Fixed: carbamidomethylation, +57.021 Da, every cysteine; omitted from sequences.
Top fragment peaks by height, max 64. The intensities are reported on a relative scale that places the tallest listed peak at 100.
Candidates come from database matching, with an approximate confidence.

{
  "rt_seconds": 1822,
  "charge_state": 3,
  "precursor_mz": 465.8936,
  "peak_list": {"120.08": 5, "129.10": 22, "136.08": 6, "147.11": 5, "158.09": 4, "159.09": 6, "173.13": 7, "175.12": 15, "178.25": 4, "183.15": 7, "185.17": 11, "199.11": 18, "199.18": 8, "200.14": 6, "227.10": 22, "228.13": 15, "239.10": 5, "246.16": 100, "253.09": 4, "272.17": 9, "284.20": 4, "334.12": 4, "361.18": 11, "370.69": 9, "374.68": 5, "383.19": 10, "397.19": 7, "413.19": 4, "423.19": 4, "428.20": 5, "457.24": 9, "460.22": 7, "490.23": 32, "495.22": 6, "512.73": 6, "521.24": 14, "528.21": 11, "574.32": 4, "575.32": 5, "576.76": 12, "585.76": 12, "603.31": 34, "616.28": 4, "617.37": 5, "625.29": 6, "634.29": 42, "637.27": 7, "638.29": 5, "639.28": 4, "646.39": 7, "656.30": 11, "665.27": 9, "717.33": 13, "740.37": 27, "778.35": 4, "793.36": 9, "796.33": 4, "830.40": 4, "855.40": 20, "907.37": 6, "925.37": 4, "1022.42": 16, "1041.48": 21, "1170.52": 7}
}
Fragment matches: 175.12 y1 +R, 246.16 y2 +A, 361.18 y3 +D, 490.23 y4 +E, 603.31 y5 +L, 740.37 y6 +H, 370.69 y6(2+), 855.40 y7 +D, 428.20 y7(2+), 1041.48 y8 +W, 521.24 y8(2+), 1170.52 y9 +E, 585.76 y9(2+), 634.29 y10(2+) +P, 423.19 y10(3+), 656.30 b5, 793.36 b6 +H, 397.19 b6(2+), 158.09 y1-NH3, 512.73 y8-NH3(2+), 576.76 y9-H2O(2+), 625.29 y10-H2O(2+), 638.29 b5-H2O, 639.28 b5-NH3, 460.22 precursor-NH3(3+), 199.11 internal PE-CO, 227.10 internal PE, 253.09 internal DH, 495.22 internal DHLE, 528.21 internal PEWD, 665.27 internal PEWDH, 159.09 immonium W
Top candidate: KPEWDHLEDAR
How sure: very high
Modified residues: none
Formula: C61H90N18O20
Intensity explained: 68%
Backbone bonds with an ion: 10 of 10

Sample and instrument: The biological source of the sample is Moorella thermoacetica ATCC 39073. Sample details: strain: ATCC 39073. The peptides result from digestion with trypsin. MS instrument: Orbitrap Fusion Lumos | fragmentation: HCD.